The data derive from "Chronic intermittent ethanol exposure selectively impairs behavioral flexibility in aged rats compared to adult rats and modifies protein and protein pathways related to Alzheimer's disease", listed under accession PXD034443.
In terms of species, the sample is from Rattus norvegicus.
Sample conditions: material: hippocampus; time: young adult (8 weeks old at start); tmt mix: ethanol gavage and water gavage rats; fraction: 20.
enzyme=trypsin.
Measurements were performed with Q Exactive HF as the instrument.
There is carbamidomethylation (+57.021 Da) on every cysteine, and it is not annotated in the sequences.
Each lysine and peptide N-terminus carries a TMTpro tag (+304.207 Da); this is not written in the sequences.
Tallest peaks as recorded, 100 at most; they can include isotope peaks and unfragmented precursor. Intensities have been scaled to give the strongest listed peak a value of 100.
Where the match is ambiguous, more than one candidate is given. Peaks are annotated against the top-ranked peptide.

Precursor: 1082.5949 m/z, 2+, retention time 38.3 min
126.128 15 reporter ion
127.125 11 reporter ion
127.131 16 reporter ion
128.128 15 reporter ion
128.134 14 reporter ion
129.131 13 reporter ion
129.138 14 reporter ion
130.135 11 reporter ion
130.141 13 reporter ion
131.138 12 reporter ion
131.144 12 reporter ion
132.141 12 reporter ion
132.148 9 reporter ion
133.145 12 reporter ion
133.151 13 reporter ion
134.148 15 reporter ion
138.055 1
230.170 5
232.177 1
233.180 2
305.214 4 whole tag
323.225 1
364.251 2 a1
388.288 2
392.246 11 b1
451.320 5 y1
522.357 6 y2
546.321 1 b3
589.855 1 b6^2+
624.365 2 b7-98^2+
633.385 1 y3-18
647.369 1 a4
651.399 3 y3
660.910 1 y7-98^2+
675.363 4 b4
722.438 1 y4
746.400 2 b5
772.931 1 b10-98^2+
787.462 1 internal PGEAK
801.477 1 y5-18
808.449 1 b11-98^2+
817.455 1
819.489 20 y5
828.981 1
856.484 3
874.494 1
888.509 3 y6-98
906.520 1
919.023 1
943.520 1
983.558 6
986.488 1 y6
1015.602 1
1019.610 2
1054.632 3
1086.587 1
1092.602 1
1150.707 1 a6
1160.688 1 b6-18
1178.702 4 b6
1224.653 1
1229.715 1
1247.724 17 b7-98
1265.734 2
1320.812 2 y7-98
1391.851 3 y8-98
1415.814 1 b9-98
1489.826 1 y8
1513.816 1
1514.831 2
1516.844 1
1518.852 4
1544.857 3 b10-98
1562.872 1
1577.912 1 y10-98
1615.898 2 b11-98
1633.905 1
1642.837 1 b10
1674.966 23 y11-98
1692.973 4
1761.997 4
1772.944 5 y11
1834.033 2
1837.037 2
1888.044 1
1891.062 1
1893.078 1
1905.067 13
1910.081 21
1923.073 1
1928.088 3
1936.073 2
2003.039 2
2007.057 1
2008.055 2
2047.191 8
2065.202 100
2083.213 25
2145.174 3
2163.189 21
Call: SPGEAKS[Phospho]PAEAK, probability 99%
Mods: phosphorylation on S7
Precursor error: -0.3 ppm
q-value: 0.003